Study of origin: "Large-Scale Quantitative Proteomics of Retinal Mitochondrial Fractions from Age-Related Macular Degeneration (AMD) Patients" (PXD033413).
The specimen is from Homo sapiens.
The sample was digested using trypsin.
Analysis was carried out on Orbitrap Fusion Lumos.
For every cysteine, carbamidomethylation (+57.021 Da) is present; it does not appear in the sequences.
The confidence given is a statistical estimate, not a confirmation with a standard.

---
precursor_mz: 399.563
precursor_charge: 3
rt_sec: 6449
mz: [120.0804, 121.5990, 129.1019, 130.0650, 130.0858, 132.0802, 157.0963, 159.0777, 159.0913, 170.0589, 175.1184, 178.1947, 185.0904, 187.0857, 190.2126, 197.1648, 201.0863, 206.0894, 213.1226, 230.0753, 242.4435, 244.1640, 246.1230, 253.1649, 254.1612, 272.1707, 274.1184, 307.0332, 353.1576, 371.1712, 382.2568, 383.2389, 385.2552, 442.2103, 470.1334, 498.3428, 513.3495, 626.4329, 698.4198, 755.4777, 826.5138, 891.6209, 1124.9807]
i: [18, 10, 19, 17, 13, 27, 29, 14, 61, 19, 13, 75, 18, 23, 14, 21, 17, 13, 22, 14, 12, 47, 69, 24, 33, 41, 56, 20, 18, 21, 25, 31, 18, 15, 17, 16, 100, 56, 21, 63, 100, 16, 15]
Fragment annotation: 244.1640 y2; 513.3495 y4; 626.4329 y5; 755.4777 y6; 826.5138 y7; 185.0904 b2; 371.1712 b3; 442.2103 b4; 129.1019 y1-H2O; 130.0858 y1-NH3; 382.2568 y3-H2O; 383.2389 y3-NH3; 353.1576 b3-H2O; 157.0963 a2; 201.0863 internal AE; 246.1230 internal SW-CO; 254.1612 internal RP; 274.1184 internal SW; 159.0913 imm(W)
Sequences that fit:
- PSWAELLRPK	confident, 99%
Theoretical neutral mass: 1195.6713 Da; Share of listed intensity explained: 61%; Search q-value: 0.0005; Protein match: Pre-B-cell leukemia transcription factor-interacting protein 1 (PBXIP1, Q96AQ6); Position in protein: 572-581; Organism: Homo sapiens; Residues the ladder does not order: P1-S2, L7-R8, P9-K10